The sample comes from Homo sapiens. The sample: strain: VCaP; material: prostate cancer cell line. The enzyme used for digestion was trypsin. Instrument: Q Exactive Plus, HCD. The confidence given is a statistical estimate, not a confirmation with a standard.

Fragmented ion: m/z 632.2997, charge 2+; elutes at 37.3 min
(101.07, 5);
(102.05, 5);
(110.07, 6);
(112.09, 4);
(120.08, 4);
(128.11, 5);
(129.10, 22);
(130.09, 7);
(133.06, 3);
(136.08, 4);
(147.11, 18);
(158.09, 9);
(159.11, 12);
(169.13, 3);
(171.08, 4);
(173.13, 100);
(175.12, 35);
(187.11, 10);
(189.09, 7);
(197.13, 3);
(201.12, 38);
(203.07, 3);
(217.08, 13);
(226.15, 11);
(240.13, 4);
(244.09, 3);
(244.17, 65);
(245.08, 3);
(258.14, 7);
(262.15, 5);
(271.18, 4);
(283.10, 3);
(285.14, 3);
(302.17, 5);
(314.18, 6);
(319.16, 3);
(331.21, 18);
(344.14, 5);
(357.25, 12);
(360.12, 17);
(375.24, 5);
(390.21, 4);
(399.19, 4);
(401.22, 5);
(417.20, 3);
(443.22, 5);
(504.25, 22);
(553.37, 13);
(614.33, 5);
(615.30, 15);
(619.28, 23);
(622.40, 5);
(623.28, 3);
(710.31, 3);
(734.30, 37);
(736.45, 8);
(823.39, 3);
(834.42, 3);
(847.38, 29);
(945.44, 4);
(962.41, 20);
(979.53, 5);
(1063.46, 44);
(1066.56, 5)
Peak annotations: 101.07 [Q immonium]; 112.09 [R-NH3 immonium]; 158.09 [y1-NH3]; 173.13 [a2]; 175.12 [y1]; 189.09 [internal TD-CO]; 201.12 [b2]; 217.08 [internal TD]; 262.15 [y2]; 302.17 [b3]; 344.14 [internal DLD]; 390.21 [y3]; 399.19 [b4-H2O]; 417.20 [b4]; 504.25 [y4]; 619.28 [y5]; 623.28 [p-H2O++]; 734.30 [y6]; 847.38 [y7]; 962.41 [y8]; 1063.46 [y9]
Sequence: SITDLDDNQSR (prob. 90%)
Matched intensity: 54% | Taxon: Homo sapiens | Precursor neutral mass: 1262.585 Da | Cleavage: one end was not made by the enzyme